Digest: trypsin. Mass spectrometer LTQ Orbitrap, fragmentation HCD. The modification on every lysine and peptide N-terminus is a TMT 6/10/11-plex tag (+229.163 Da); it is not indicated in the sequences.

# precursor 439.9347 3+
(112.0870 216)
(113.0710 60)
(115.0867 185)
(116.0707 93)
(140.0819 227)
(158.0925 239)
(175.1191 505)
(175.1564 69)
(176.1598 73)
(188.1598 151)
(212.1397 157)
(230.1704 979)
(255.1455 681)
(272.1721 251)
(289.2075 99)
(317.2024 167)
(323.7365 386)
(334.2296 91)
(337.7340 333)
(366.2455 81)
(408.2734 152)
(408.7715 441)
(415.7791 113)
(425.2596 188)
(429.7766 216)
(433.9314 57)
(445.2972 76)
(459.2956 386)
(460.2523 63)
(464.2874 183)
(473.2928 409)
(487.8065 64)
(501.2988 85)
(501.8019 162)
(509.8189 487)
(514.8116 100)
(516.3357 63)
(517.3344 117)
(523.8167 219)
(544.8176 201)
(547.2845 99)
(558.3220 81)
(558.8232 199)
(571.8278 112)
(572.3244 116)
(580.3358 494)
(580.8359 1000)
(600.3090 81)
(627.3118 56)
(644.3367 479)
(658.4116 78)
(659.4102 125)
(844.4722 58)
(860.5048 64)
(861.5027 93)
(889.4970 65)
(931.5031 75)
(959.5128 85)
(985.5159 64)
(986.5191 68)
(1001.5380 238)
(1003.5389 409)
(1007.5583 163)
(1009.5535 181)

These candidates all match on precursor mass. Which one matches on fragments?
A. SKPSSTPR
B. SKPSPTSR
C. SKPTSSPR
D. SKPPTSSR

A, peptide SKPSSTPR. b and y ions that find a matching peak: 11 for A, 8 for B, 8 for C and 6 for D.

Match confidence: confident, 99%
Annotation:
imm(R-NH3)	112.0870
y1-NH3	158.0925
y1	175.1191
whole tag	230.1704
y2-NH3	255.1455
y2	272.1721
a1	289.2075
b1	317.2024
b2 2+	337.7340
b4 2+	429.7766
precursor-H2O 3+	433.9314
y4	460.2523
b5-H2O 2+	464.2874
b5 2+	473.2928
y7 2+	501.2988
b6-H2O 2+	514.8116
b6 2+	523.8167
y5	547.2845
y6-NH3	627.3118
y6	644.3367